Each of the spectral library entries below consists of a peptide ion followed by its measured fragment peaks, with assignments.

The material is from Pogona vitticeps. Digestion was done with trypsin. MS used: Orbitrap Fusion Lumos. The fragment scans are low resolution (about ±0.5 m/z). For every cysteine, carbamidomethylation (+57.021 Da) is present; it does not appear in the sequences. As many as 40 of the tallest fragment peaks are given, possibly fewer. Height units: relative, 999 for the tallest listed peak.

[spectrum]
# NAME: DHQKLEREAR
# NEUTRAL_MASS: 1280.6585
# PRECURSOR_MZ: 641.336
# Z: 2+
    175.21 / 50 y1
    246.15 / 125 y2
    518.20 / 56
    527.09 / 55
    533.15 / 74
    538.42 / 48
    542.81 / 59
    554.11 / 62
    561.61 / 58
    568.90 / 74
    575.45 / 86
    577.18 / 56
    583.97 / 999 y9(2+)
    586.92 / 57
    592.01 / 252
    598.15 / 69
    606.00 / 145
    608.05 / 66
    610.33 / 86
    619.04 / 52
    623.37 / 182
    629.32 / 85
    632.61 / 491 precursor-H2O(2+)
    635.36 / 151
    636.52 / 51
    660.03 / 127
    690.87 / 54
    714.73 / 44
    726.51 / 53
    756.35 / 48 y6-NH3
    761.41 / 46
    796.52 / 48
    799.48 / 86
    831.99 / 102
    832.86 / 48
    888.48 / 57
    901.52 / 44 y7
    1036.58 / 162 b8
    1107.62 / 50 b9
    1125.61 / 49
Estimated probability: 0.95

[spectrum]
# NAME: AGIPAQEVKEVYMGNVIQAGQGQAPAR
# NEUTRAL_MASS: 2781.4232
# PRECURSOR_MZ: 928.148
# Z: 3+
    343.34 / 194 y3
    414.37 / 140 y4
    525.38 / 119 y5-NH3
    599.50 / 264 y6
    665.46 / 153
    674.12 / 275
    709.53 / 117
    723.62 / 236
    727.55 / 118 y7
    737.60 / 106 b14(2+)
    766.53 / 147 b8
    784.52 / 749 y8
    794.73 / 166 b15(2+)
    803.45 / 175
    843.97 / 234 b16(2+)
    855.54 / 736 y9
    881.56 / 160
    921.60 / 118
    966.51 / 232 y10-NH3
    983.58 / 999 y10
    1000.68 / 119
    1023.61 / 124 b10
    1044.59 / 169
    1079.60 / 152 y11-NH3
    1096.64 / 866 y11
    1122.69 / 255 b11
    1128.58 / 134
    1132.71 / 117
    1175.64 / 172
    1195.67 / 127 y12
    1232.62 / 123
    1241.70 / 143
    1262.78 / 110
    1271.38 / 205 y24(2+)
    1285.70 / 176 b12
    1346.67 / 168
    1366.74 / 186 y14
    1416.74 / 113 b13
    1445.70 / 157
    1686.84 / 150 b16
Estimated probability: 0.99

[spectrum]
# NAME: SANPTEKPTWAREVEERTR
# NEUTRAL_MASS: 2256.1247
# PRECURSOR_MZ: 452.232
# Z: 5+
    159.17 / 63
    281.42 / 229 y4(2+)
    395.28 / 50 y6(2+)
    405.42 / 57
    414.20 / 67 y3-H2O
    443.36 / 52
    468.50 / 87
    473.10 / 147
    475.49 / 78
    478.43 / 63 y11(3+)
    486.34 / 51
    492.81 / 134
    497.43 / 999
    505.78 / 55
    506.79 / 117
    510.94 / 786 y12(3+)
    513.40 / 67
    517.16 / 132
    521.61 / 233
    525.87 / 182
    528.58 / 85
    539.07 / 71
    547.73 / 79
    553.73 / 315 y13(3+)
    586.38 / 63
    590.54 / 80
    596.71 / 296 y14(3+)
    599.38 / 68
    604.85 / 51
    618.31 / 53
    624.36 / 115
    630.40 / 519 y15(3+)
    633.63 / 194
    656.59 / 97
    662.78 / 285 y16(3+)
    713.49 / 53
    756.70 / 114 y12-H2O(2+) or y12-NH3(2+)
    765.63 / 370 y12(2+)
    829.65 / 53 y13(2+)
    969.51 / 51
Estimated probability: 0.98

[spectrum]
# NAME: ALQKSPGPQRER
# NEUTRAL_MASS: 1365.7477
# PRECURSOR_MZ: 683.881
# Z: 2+
    175.13 / 161 y1
    313.19 / 59 b3
    341.00 / 70
    355.13 / 87
    358.97 / 117
    429.10 / 172
    528.26 / 160 b5
    561.36 / 75
    583.33 / 96
    591.83 / 89 y10(2+)
    603.48 / 85
    605.63 / 110
    611.66 / 62
    625.43 / 81 b6
    627.02 / 85
    631.09 / 65
    634.66 / 181
    640.36 / 189
    648.15 / 179
    652.08 / 82
    653.95 / 100
    656.25 / 71
    662.30 / 170
    663.18 / 80
    666.45 / 186
    668.77 / 106
    675.51 / 999
    677.90 / 363
    741.52 / 93
    748.01 / 112
    822.49 / 260 y7-NH3
    839.50 / 186 y7
    853.20 / 67
    858.02 / 98
    909.54 / 165 y8-NH3
    926.49 / 85 y8
    1037.63 / 71 y9-NH3
    1054.66 / 74 y9
    1192.65 / 300 b11
    1210.76 / 95
Estimated probability: 0.99